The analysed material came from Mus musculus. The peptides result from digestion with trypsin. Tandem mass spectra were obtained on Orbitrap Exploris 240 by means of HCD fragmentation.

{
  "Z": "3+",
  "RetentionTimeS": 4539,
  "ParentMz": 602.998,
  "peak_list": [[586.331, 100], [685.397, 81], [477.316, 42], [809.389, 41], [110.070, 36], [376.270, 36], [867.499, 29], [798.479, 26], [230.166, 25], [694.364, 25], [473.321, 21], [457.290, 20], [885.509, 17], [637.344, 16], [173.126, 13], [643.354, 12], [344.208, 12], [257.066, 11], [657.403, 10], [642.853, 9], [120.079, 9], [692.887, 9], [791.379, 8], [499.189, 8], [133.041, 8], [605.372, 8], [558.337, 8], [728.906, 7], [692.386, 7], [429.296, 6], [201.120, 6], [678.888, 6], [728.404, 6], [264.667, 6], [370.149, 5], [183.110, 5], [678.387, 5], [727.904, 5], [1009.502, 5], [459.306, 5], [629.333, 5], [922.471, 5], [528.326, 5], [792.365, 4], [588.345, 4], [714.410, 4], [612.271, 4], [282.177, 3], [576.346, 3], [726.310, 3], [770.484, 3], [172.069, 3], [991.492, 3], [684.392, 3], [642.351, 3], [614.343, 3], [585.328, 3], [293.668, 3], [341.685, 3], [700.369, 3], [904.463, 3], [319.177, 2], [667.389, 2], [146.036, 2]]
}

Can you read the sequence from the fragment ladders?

Neutral precursor mass: 1805.972 Da, from m/z 602.998 at charge 3+.

y ions read from the C-terminal end; the starting point is water plus a proton (19.018):
y1 376.270: +357.252 = K(+229.16)
y2 477.316: +101.046 = T
y3 637.344: +160.028 = C(+57.02)
y4 694.364: +57.020 = G
y5 809.389: +115.025 = possibly D
y6 922.471: +113.082 = L/I
y7 1009.502: +87.031 = S
Whole peptide (MH+) minus the last y ion: 797.48 = an unassigned stretch

b ions, from the N-terminus, starting at a proton (1.007):
b1 344.208: +343.201 = N with the terminal +229.16
b2 457.290: +113.082 = L/I
b3 586.331: +129.041 = E
b4 685.397: +99.066 = V
b5 798.479: +113.082 = L/I
b6 885.509: +87.030 = S

Reading, N- to C-terminus: (+229.16)-NLEVLSL[115.025 Da]GC(+57.02)TK(+229.16) (unresolved stretches are given as masses). L is written for L/I.

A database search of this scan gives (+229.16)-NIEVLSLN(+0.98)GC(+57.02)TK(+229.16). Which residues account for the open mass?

115.025 = N(+0.98) (calculated 115.027)
Total: 1805.996 Da calculated, 1805.972 Da from the precursor.

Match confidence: 99%
Peak assignments: y1 = 376.270 | y2 = 477.316 | y3 = 637.344 | y3²⁺ = 319.177 | y4 = 694.364 | y5 = 809.389 | y6 = 922.471 | y7 = 1009.502 | b1 = 344.208 | b2 = 457.290 | b3 = 586.331 | b4 = 685.397 | b5 = 798.479 | b6 = 885.509 | y2-H2O = 459.306 | y5-H2O = 791.379 | y5-NH3 = 792.365 | y6-H2O = 904.463 | y7-H2O = 991.492 | b4-H2O = 667.389 | b6-H2O = 867.499 | a2 = 429.296 | a3 = 558.337 | a4 = 657.403 | a5 = 770.484 | LS-CO internal = 173.126 | LS-H2O internal = 183.110 | LS internal = 201.120 | immonium C(cam) = 133.041 | whole tag = 230.166